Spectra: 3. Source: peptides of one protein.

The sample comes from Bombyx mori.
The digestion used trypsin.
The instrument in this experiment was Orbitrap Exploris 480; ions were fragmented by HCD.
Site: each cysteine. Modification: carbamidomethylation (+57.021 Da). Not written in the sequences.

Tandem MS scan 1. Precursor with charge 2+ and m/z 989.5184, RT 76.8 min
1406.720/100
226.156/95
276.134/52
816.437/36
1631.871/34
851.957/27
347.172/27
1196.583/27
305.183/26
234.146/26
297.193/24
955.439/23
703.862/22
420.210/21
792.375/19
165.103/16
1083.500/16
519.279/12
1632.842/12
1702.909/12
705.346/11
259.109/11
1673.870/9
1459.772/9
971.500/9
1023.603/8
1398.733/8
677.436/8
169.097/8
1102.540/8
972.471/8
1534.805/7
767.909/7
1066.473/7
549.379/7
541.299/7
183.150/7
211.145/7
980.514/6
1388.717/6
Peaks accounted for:
234.146  y2
305.183  y3
420.210  y4
519.279  y5
705.346  y7
792.375  y8
955.439  y9
1083.500  y10
1196.583  y11
1406.720  y13
703.862  y13^2+
1534.805  y14
767.909  y14^2+
1631.871  y15
816.437  y15^2+
1702.909  y16
851.957  y16^2+
276.134  b2
347.172  b3
1023.603  b9
1459.772  b13
1673.870  b15
1066.473  y10-17
1388.717  y13-18
259.109  b2-17
980.514  precursor-18^2+
169.097  int(AP)
183.150  int(PI-28)
211.145  int(PI)
226.156  int(PK)
297.193  int(APK)
549.379  int(PKPIL)
677.436  int(PKPILQ)
Leading candidate: FQAPKPILQYSGEVDASK, very strong, 99%

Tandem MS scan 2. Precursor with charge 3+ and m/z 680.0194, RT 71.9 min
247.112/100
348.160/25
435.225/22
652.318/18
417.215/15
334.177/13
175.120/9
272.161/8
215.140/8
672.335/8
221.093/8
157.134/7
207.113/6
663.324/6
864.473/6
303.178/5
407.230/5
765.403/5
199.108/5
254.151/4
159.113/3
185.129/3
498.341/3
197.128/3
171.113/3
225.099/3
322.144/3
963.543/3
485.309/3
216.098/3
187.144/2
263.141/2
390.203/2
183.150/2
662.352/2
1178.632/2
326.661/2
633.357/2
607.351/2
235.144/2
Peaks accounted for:
175.120  y1
303.178  y2
652.318  y5
326.661  y5^2+
765.403  y6
864.473  y7
963.543  y8
1178.632  y10
185.129  b2
272.161  b3
254.151  b3-18
157.134  a2
348.160  int(ISM(+15.99))
Leading candidate: AISM(+15.99)SGSPISQVVIPHDQR, very strong, 99%

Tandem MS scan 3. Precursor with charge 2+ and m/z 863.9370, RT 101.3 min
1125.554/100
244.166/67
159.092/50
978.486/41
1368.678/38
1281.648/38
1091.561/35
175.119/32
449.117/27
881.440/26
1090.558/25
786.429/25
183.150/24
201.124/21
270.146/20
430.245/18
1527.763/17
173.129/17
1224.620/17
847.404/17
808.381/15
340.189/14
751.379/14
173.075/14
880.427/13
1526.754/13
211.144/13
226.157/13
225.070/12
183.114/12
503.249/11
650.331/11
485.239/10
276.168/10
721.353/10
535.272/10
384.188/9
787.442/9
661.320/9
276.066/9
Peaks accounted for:
175.119  y1
276.168  y2
535.272  y4
721.353  y5
808.381  y6
978.486  y8
1125.554  y9
1224.620  y10
1281.648  y11
1368.678  y12
1526.754  y14
201.124  b2
503.249  b6
183.114  b2-18
270.146  b3-18
485.239  b6-18
173.129  a2
159.092  W immonium
1527.763  y14 isotope
Leading candidate: VTSASGVFLGSWMQTR, very strong, 99%

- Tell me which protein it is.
  Carboxylic ester hydrolase (692374, B2ZDZ0).

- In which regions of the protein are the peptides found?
  VTSASGVFLGSWMQTR (45-60), FQAPKPILQYSGEVDASK (83-100), AISMSGSPISQVVIPHDQR (247-265).

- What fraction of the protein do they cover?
  Residue count: 53 covered of 571 total (9%).